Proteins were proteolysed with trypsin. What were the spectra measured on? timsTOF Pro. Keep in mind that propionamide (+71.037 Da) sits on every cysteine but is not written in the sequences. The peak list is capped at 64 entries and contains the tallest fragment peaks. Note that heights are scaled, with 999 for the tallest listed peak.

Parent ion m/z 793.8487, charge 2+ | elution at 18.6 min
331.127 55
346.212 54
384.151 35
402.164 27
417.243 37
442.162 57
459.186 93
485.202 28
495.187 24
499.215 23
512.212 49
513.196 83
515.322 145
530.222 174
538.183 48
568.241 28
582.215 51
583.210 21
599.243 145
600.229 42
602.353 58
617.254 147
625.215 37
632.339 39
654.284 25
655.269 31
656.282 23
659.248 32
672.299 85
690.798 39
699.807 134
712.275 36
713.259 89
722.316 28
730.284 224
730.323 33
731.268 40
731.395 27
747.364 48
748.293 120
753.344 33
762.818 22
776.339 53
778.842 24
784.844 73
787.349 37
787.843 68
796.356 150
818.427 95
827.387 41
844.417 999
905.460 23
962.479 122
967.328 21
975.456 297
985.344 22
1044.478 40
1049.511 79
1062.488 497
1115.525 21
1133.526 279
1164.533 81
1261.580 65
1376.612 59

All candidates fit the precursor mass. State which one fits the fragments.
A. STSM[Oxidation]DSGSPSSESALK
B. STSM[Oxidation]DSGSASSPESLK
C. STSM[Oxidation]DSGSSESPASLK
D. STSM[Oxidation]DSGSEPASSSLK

C
Matched b and y ions by option: 9 for A, 9 for B, 12 for C and 9 for D.

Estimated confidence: 0.99
Matched peaks: 515.322 -> y(5), 602.353 -> y(6), 731.395 -> y(7), 818.427 -> y(8), 905.460 -> y(9), 962.479 -> y(10), 1049.511 -> y(11), 1164.533 -> y(12), 699.807 -> y(14)++, 538.183 -> b(5), 625.215 -> b(6), 985.344 -> b(10), 690.798 -> y(14)-H2O++, 967.328 -> b(10)-H2O, 784.844 -> precursor-H2O++